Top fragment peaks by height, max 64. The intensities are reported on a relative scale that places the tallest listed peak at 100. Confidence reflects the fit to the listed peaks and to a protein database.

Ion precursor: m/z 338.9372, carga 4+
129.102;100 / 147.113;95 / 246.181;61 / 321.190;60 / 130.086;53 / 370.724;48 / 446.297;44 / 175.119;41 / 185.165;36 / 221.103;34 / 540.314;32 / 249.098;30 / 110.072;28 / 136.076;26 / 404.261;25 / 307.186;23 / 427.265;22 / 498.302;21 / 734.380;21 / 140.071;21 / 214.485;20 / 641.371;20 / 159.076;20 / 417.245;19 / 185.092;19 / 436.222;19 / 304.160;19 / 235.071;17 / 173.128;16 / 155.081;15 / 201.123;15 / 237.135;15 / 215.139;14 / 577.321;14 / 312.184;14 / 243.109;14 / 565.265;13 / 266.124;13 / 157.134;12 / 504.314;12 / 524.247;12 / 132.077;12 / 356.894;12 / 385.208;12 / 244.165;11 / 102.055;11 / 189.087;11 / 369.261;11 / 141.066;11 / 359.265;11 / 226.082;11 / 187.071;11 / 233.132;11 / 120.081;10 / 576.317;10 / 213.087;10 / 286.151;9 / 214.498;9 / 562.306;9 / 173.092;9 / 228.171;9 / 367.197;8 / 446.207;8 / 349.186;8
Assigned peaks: y1 (147.11); y4 (504.31); y5 (641.37); y5^2+ (321.19); y6^2+ (370.72); y7^2+ (427.27); b2 (243.11); y1-18 (129.10); y1-17 (130.09); y5-18^2+ (312.18); b2-17 (226.08); a3 (286.15); immonium H (110.07)
Proposed sequence: NQADALVHQTKK
How sure: 0.99
Mass error: -0.8 ppm
Bonds covered: 6 of 11
Measured neutral mass: 1351.720 Da

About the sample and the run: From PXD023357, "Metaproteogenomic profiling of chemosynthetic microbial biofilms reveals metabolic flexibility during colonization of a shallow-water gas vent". Sample details: organism: microbial mat metagenome (Epsilon- and Gammaproteobacteria); material: filamentous microbial biofilm; setting: shallow-water marine gas vent, about 3 m depth; extract: total protein, Laemmli buffer and urea, in-gel trypsin digest; method: label-free nanoLC-MS/MS, C18, Q Exactive HF, data-dependent acquisition. Peptides were generated by digestion with trypsin.